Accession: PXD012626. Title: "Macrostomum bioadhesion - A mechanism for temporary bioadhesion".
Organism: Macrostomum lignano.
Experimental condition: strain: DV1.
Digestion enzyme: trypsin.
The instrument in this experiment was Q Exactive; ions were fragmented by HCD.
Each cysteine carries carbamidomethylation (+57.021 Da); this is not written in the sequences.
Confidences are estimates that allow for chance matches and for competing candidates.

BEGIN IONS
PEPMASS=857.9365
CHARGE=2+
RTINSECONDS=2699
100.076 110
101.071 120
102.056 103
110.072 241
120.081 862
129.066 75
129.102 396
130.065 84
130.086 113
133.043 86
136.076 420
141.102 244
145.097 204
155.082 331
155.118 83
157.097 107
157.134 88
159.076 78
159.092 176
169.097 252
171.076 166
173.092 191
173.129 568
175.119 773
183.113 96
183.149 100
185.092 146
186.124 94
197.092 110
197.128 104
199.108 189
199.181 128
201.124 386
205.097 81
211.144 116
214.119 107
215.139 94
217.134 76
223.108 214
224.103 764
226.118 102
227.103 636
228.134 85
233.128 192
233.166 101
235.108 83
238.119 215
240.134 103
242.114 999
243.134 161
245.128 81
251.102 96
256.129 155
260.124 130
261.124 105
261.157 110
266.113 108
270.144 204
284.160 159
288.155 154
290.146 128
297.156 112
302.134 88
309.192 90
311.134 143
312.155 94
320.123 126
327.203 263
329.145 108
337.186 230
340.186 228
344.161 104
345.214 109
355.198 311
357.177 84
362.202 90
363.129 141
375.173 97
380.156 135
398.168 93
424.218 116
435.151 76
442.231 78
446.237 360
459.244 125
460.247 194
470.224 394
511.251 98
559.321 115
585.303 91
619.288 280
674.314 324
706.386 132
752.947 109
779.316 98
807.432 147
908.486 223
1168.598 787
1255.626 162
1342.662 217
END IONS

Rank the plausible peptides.
ATSLSSPYTTFIGVDR
Probability correct: 99%
Lower-ranked matches: -

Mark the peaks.
175.119 y1+
290.146 y2+
446.237 y4+
559.321 y5+
706.386 y6+
807.432 y7+
908.486 y8+
1168.598 y10+
1255.626 y11+
1342.662 y12+
173.092 b2+
260.124 b3+
460.247 b5+
155.082 b2-H2O+
242.114 b3-H2O+
355.198 b4-H2O+
442.231 b5-H2O+
145.097 a2+
270.144 internal SLS-H2O
288.155 internal SLS
120.081 imm(F)
136.076 imm(Y)

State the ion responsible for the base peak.
The ion observed at m/z 242.114 is b3-H2O+. It represents the first 3 residues (ATS), charge 1+ after loss of water.

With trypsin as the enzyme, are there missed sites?
Zero.